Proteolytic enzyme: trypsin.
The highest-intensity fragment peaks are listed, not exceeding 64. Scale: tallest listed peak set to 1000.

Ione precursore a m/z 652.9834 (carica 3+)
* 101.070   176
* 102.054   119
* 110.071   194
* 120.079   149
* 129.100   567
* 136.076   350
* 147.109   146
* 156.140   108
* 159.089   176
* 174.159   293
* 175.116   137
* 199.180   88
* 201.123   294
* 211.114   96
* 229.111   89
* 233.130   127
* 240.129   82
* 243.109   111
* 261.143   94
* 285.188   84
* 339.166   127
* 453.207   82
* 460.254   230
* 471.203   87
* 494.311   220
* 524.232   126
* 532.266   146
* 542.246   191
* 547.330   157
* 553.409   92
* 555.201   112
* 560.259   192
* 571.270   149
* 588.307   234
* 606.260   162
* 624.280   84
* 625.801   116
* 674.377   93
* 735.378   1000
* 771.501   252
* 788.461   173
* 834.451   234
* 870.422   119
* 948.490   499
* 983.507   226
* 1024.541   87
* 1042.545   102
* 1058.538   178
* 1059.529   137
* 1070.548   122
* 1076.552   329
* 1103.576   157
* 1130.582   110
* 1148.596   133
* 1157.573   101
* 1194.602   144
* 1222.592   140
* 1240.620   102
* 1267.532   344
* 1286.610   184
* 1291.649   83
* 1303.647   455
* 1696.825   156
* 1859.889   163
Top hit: PYFDSQHVIDISHGWR, 40%
Neutral mass: 1955.928 Da
Peak annotations: 175.116: y1 +R | 870.422: y7 | 983.507: y8 +I | 1696.825: y14 | 1859.889: y15 +Y | 233.130: a2 | 101.070: imm. Q | 110.071: imm. H | 120.079: imm. F | 136.076: imm. Y | 159.089: imm. W